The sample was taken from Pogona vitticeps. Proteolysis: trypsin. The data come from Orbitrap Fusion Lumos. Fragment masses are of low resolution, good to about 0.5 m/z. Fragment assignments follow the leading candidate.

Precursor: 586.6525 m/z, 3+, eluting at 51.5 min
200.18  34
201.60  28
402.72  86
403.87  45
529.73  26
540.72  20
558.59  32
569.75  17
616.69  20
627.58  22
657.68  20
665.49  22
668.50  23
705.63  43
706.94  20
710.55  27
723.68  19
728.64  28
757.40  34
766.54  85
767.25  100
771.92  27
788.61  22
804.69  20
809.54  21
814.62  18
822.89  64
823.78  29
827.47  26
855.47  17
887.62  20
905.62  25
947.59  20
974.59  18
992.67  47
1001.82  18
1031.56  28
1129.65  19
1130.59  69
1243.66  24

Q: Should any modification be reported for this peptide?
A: No, nothing to report.

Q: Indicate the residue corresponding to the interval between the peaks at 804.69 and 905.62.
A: The observed gap, 100.93, agrees with the residue mass of threonine (T), 101.05.

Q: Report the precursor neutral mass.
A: 1756.936 Da; that is (m/z − 1.00728) times 3.

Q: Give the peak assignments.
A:
y6 558.59
y7 705.63
y8 804.69
y9 905.62
y10 992.67
y11 1129.65
y13(2+) 665.49
y16(2+) 822.89
y9-H2O 887.62
y8(2+) or y4 402.72
b7 or y15(2+) 766.54

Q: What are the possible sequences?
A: ILSDVTHSTVFGVPASK
How sure: 99%